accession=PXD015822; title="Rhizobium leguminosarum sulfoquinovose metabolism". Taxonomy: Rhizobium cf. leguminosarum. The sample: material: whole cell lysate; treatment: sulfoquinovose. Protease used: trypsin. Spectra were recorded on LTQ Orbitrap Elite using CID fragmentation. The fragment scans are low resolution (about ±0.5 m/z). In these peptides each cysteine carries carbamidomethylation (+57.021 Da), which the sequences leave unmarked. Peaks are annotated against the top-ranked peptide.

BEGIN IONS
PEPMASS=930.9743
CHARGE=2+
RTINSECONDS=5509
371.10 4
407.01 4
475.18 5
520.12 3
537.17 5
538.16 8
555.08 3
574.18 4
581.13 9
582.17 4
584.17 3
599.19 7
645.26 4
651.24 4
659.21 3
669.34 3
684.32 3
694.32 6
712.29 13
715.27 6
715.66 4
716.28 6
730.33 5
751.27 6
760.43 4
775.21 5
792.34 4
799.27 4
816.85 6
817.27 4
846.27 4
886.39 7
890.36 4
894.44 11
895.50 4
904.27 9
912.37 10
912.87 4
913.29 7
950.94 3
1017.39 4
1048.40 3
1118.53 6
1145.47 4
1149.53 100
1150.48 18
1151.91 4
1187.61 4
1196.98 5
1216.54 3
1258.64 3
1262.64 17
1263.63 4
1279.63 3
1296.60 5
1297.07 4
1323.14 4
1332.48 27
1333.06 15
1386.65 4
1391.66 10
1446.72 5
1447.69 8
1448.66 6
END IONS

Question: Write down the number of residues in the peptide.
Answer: 16 residues in total.

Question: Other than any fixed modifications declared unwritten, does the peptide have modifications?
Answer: No.

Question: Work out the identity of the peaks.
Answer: 475.18 is y4; 574.18 is y5 +V; 645.26 is y6 +A; 1149.53 is y10; 1262.64 is y11 +L; 1391.66 is y12 +E; 760.43 is y13(2+) +Q; 816.85 is y14(2+) +L; 599.19 is b5; 712.29 is b6 +L; 1216.54 is b10; 1386.65 is b12 +AV; 581.13 is b5-H2O; 694.32 is b6-H2O; 684.32 is a6; 912.37 is a8; 1150.48 is y10 13C; 1263.63 is y11 13C

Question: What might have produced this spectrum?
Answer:
1) EVLQELPMEFAVEAQK | near certain

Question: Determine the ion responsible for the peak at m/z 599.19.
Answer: m/z 599.19 is b5: the first 5 residues (EVLQE), charge 1+.

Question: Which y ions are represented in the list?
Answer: y4, y5, y6, y10, y11, y12, y13 and y14.

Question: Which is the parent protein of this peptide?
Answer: Fe-S cluster assembly protein SufB (A4U53_18930, A0A179BUX3, Rhizobium leguminosarum), residues 463 to 478; number of other genes with the same peptide: 7.

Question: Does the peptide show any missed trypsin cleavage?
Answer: Missed sites: 0.